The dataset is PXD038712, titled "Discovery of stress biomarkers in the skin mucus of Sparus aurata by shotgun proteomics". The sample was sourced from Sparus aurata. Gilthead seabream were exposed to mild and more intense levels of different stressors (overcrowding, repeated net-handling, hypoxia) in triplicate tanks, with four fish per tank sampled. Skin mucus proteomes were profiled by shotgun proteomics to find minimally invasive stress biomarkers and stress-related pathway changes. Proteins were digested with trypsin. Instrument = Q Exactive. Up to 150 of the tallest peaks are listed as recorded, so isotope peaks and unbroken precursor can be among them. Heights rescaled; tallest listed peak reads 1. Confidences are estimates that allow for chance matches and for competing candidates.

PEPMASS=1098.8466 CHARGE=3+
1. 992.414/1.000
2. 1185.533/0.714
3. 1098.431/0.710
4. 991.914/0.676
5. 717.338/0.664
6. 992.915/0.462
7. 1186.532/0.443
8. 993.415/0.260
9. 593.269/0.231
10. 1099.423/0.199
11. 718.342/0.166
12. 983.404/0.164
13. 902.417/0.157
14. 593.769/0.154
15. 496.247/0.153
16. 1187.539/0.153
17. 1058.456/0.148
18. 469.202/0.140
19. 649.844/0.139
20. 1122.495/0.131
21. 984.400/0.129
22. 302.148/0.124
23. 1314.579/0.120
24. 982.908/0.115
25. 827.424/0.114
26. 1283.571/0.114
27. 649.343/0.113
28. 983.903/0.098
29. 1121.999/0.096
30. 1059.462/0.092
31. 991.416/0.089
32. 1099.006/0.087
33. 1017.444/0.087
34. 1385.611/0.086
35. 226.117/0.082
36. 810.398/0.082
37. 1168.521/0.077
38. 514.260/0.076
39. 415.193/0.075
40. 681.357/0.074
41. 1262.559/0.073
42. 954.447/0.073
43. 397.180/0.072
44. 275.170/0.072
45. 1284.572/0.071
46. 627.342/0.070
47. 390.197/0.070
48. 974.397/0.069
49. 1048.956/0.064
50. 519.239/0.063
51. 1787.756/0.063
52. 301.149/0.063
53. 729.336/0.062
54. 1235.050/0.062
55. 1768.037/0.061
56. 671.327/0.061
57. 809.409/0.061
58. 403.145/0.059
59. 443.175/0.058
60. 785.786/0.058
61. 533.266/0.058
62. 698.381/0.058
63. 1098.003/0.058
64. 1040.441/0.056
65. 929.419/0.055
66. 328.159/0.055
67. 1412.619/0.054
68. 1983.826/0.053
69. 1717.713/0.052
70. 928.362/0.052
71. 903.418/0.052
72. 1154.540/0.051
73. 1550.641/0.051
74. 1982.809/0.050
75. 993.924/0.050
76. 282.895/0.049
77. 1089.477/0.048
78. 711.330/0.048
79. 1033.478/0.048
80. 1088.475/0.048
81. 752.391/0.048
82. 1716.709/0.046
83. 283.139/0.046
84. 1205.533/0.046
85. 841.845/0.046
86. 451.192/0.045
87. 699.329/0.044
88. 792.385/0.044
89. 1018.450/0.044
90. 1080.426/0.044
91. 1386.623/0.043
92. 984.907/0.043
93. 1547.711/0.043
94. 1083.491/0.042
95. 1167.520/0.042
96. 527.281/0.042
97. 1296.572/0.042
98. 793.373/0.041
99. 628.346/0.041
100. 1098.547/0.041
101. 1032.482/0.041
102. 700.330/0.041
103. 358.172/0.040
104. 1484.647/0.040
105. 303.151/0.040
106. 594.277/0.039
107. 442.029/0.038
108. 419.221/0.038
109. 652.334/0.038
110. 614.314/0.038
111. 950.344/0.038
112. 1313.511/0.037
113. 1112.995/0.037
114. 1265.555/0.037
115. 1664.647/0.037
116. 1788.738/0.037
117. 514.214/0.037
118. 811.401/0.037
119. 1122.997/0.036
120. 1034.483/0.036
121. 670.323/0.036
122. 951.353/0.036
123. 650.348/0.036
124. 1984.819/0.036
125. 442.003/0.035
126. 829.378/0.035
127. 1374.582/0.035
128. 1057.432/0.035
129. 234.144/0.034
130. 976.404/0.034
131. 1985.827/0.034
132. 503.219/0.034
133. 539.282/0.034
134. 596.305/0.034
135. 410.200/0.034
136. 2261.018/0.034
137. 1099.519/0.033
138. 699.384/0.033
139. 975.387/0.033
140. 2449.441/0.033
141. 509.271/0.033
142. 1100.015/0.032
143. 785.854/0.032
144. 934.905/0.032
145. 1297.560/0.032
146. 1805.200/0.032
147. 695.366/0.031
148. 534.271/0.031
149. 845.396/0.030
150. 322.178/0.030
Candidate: NVNSVIAEPQPGTSLASDEAEPADGQPTEDAGK (high)
Modified residues: none; Formula: C136H216N38O57; Backbone bonds with an ion: 20 of 32; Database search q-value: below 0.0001; Organism: Sparus aurata; Precursor neutral mass: 3293.518 Da; Residues whose order the peaks leave open: N1-N3, P9-Q10, P11-L15, S17-E19, P27-T28, A31-K33
Fragment matches: 275.170: y3 +AGK, 390.197: y4 +D, 519.239: y5 +E, 717.338: y7 +PT, 845.396: y8 +Q, 902.417: y9 +G, 1017.444: y10 +D, 1088.475: y11 +A, 1185.533: y12 +P, 593.269: y12(2+), 1314.579: y13 +E, 1385.611: y14 +A, 1716.709: y17 +SDE, 1787.756: y18 +A, 1121.999: y23(2+), 328.159: b3 +NVN, 415.193: b4 +S, 514.260: b5 +V, 627.342: b6 +I, 698.381: b7 +A, 827.424: b8 +E, 699.329: y7-H2O, 1167.520: y12-H2O, 1296.572: y13-H2O, 1112.995: y23-H2O(2+), 397.180: b4-H2O, 496.247: b5-H2O, 681.357: b7-NH3, 809.409: b8-H2O, 810.398: b8-NH3, 283.139: int QPG, 301.149: int VNS, 403.145: int ASDE, 443.175: int PTED, 469.202: int PADGQ, 514.214: int PTEDA, 527.281: int PGTSLA, 593.769: y12(2+) iso1, 628.346: b6 iso1, 699.384: b7 iso1, 700.330: y7-H2O iso1, 718.342: y7 iso1, 811.401: b8-NH3 iso1, 903.418: y9 iso1, 1018.450: y10 iso1, 1089.477: y11 iso1, 1122.495: y23(2+) iso1, 1122.997: y23(2+) iso2, 1186.532: y12 iso1, 1187.539: y12 iso2, 1386.623: y14 iso1, 1717.713: y17 iso1
Probable second peptide in the scan: VIPGFMC[Carbamidomethyl]QGGDFTNHNGTGGK (2+, m/z 1097.50): 419.221: y5, 533.266: y6, 670.323: y7, 1032.482: y10